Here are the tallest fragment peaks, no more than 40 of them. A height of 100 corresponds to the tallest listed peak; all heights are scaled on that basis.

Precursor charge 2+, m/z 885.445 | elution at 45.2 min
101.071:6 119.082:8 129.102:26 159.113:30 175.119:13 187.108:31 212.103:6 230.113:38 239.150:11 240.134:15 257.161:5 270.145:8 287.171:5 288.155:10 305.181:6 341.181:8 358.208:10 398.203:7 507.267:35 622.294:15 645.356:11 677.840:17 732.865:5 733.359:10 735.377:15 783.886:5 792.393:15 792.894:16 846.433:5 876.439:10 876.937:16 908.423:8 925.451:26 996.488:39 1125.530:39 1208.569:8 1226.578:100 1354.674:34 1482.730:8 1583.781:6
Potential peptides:
1) SVTQKTEAW(kyn)LDNFAR: fairly high, 90%
Modifications: oxidation to kynurenine on W9; Monoisotopic mass: 1768.8744 Da; Share of listed intensity explained: 88%; Bond coverage: 11 of 14; Measured neutral mass: 1768.875 Da; Order not shown by the fragments: S1-V2, N12-A14
Ions assigned: y(1) 175.119 | y(4) 507.267 | y(5) 622.294 | y(6) 735.377 | y(7) 925.451 | y(8) 996.488 | y(9) 1125.530 | y(10) 1226.578 | y(11) 1354.674 | y(11) 2+ 677.840 | y(12) 1482.730 | y(13) 1583.781 | y(13) 2+ 792.393 | b(2) 187.108 | b(3) 288.155 | b(6) 645.356 | y(7)-NH3 908.423 | y(10)-H2O 1208.569 | y(12)-H2O 2+ 732.865 | y(12)-NH3 2+ 733.359 | y(13)-NH3 2+ 783.886 | b(3)-H2O 270.145 | b(4)-H2O 398.203 | a(2) 159.113 | precursor-H2O 2+ 876.439 | precursor-NH3 2+ 876.937 | int TQ-H2O 212.103 | int TQ 230.113 | int QK 257.161 | int TQK 358.208 | imm. Q 101.071 | y(13) 2+ iso1 792.894

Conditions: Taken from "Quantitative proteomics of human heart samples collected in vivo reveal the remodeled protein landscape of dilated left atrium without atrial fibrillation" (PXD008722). The sample was sourced from Homo sapiens. Enzyme used for proteolysis: trypsin. Instrument used: Q Exactive. Fragmentation used: HCD.